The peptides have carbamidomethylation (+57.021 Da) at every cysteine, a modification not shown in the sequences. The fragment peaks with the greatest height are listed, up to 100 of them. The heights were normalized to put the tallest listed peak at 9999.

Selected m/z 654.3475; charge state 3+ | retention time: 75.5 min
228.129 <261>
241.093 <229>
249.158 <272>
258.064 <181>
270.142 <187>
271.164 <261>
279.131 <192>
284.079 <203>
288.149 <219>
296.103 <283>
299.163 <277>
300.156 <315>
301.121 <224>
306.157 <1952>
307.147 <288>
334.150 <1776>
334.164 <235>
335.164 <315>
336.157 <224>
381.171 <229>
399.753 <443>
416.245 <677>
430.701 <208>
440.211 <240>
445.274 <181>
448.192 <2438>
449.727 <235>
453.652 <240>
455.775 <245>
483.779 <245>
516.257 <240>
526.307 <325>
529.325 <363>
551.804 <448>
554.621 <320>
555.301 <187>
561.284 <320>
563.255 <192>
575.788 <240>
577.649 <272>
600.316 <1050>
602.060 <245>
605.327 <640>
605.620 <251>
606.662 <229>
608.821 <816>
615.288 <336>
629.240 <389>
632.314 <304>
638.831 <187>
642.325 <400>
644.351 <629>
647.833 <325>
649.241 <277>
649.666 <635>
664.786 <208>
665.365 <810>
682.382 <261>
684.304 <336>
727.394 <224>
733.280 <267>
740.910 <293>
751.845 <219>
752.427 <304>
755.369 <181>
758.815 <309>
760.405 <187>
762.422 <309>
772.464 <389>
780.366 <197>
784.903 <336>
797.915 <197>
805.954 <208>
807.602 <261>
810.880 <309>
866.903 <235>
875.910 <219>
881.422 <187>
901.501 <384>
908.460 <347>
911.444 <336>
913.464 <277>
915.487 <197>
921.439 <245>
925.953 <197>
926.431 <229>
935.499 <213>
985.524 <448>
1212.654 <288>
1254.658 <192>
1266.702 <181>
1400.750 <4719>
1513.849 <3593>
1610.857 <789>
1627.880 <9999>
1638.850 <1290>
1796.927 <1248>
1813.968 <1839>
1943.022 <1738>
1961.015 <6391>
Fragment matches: 416.245 [y4] | 529.325 [y5] | 644.351 [y6] | 772.464 [y7] | 901.501 [y8] | 608.821 [y11++] | 665.365 [y12++] | 1400.750 [y13] | 1513.849 [y14] | 1627.880 [y15] | 1813.968 [y16] | 605.327 [y16+++] | 334.150 [b2] | 448.192 [b3] | 561.284 [b4] | 632.314 [b5] | 600.316 [y11-NH3++] | 1610.857 [y15-NH3] | 615.288 [b5-NH3] | 727.394 [b6-H2O] | 1796.927 [b16-H2O] | 306.157 [a2] | 1961.015 [precursor] | 270.142 [internal PAT] | 300.156 [internal ALD]
Possible identities:
1. FWNLALDSIEKDIPATK (prob. 99%)
Modifications: none
Chemical formula: C91H141N21O27
Calculated mass: 1960.0306 Da
Bonds covered: 11 of 16
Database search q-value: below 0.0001
Neutral mass: 1960.021 Da
Order taken from the database: D7-I9, P14-K17

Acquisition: For digestion, trypsin was used.